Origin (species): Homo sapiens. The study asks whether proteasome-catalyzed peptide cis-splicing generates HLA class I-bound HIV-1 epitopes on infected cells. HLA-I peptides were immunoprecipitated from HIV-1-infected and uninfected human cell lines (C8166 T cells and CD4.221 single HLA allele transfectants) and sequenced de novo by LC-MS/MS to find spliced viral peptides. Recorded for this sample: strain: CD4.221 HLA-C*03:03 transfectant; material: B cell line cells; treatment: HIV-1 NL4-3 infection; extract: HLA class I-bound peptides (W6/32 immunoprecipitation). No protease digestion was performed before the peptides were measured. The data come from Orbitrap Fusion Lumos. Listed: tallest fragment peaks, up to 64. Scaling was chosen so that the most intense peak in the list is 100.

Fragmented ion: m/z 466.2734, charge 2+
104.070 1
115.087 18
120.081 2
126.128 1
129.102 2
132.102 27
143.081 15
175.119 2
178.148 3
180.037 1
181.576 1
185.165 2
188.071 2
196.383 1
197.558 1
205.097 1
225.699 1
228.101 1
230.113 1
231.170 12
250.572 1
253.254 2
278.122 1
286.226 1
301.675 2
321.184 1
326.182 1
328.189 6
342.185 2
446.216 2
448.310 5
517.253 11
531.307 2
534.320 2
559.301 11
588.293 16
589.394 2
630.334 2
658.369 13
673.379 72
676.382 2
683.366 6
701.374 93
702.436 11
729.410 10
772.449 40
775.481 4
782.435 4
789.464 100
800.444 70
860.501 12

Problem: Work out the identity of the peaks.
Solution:
y1 132.102
y2 231.170
y6 702.436
y7 789.464
y8 860.501
b2 143.081
b3 230.113
b5 517.253
b6 588.293
b7 701.374
b8 800.444
b7-H2O 683.366
b7-H2O++ 342.185
b8-H2O 782.435
a2 115.087
a7 673.379
a8 772.449
int(ASMR) 446.216

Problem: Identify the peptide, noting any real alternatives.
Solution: AASMRALVL [99%]

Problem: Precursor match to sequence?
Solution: Theoretical m/z = 466.2733, thus error = +0.2 ppm.